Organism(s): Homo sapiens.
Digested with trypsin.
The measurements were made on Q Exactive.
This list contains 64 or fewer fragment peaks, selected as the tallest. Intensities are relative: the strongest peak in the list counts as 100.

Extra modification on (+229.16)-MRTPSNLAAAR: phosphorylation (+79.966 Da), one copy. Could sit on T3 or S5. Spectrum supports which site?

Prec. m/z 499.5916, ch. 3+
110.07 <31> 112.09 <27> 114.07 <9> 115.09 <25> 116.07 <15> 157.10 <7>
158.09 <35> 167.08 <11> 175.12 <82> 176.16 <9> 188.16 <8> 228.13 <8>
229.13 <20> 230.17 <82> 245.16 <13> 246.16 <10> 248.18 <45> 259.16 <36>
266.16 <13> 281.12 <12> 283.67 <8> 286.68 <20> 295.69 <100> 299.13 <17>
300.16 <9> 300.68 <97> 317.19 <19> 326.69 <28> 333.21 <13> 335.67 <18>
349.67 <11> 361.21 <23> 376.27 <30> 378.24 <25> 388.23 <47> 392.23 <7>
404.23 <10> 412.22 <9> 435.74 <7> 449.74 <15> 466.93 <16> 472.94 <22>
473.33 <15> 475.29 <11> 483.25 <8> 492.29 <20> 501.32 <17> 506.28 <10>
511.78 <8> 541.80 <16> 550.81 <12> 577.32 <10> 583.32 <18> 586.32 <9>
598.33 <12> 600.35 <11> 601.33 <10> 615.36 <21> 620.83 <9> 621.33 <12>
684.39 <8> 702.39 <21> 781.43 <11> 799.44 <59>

The peptide is (+229.16)-MRT(+79.97)PSNLAAAR, with the modification on T3. Checked against b3^2 at 349.67, y7 at 702.39 and y8 at 799.44: T3 fits, no fit for S5.

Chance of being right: 99%
Matched peaks:
* 175.12 = y1
* 246.16 = y2
* 317.19 = y3
* 388.23 = y4
* 702.39 = y7
* 799.44 = y8
* 361.21 = b1
* 259.16 = b2^2
* 349.67 = b3^2
* 158.09 = y1-17
* 229.13 = y2-17
* 300.16 = y3-17
* 598.33 = y6-17
* 781.43 = y8-18
* 600.35 = b3-98
* 300.68 = b3-98^2
* 449.74 = b6-98^2
* 506.28 = b7-98^2
* 541.80 = b8-98^2
* 577.32 = b9-98^2
* 333.21 = a1
* 466.93 = parent-98^3
* 228.13 = int(NL)
* 281.12 = int(PSN-18)
* 299.13 = int(PSN)
* 412.22 = int(PSNL)
* 483.25 = int(PSNLA)
* 112.09 = Imm-R-17
* 230.17 = cleaved tag